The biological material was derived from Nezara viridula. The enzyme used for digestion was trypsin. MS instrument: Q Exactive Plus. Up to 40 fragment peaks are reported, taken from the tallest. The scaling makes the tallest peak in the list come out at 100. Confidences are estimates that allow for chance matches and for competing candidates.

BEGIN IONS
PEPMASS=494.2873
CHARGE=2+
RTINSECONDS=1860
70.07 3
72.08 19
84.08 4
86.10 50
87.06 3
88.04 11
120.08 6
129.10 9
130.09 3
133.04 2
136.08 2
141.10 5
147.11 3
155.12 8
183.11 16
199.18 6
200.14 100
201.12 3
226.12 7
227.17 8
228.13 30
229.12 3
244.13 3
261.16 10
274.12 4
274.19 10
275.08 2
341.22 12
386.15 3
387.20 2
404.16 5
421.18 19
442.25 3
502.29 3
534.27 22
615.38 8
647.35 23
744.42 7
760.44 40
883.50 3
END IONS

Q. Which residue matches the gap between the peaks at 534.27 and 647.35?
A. The match is leucine or isoleucine (L/I): gap 113.08, residue mass 113.08.

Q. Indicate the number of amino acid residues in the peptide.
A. Length: 8 residues.

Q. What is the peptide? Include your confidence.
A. NILILC(cam)NK
ID confidence: confident

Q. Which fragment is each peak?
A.
ion	m/z
a2	200.14
imm L/I	86.10
y6	760.44
b2	228.13
y5	647.35
y4	534.27
y3	421.18
b3	341.22
y2	261.16
y1-H2O	129.10
int. IL	227.17
int. IL-CO	199.18
y3-NH3	404.16
imm K-NH3	84.08
int. LC(cam)	274.12
y1-NH3	130.09
y1	147.11
a1	87.06
y2-NH3	244.13
imm C(cam)	133.04
int. C(cam)N	275.08

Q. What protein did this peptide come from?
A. Signal recognition particle receptor subunit beta (NEZAVI_LOCUS7135, A0A9P0H8C6), residues 144 to 151.